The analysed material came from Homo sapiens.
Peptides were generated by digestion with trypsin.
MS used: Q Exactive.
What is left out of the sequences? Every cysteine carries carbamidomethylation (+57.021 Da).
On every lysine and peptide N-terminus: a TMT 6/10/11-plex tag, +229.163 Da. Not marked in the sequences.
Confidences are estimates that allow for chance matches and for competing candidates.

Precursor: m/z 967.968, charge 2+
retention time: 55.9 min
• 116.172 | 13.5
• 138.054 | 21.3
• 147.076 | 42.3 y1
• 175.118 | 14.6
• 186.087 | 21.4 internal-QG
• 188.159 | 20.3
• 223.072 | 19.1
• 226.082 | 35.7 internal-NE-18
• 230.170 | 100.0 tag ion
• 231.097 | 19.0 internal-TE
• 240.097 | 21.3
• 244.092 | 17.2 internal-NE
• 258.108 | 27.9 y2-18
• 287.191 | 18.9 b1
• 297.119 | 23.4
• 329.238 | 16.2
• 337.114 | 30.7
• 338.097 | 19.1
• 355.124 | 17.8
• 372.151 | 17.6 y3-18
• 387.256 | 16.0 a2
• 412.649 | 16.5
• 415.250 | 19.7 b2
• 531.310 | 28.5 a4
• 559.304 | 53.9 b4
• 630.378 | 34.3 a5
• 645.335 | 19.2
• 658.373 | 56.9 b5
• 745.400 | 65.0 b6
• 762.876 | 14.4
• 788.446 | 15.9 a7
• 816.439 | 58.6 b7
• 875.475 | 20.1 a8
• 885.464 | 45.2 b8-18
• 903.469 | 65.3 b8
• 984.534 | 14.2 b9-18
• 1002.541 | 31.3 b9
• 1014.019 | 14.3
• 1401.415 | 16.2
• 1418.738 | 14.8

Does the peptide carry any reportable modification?
The answer is no.

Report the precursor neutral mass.
Computed: 1933.921 Da. Method: (m/z − 1.00728) × 2.

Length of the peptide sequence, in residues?
It contains 17 residues.

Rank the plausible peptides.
{"GQGSVSASVTEGQQNEQ": "confident"}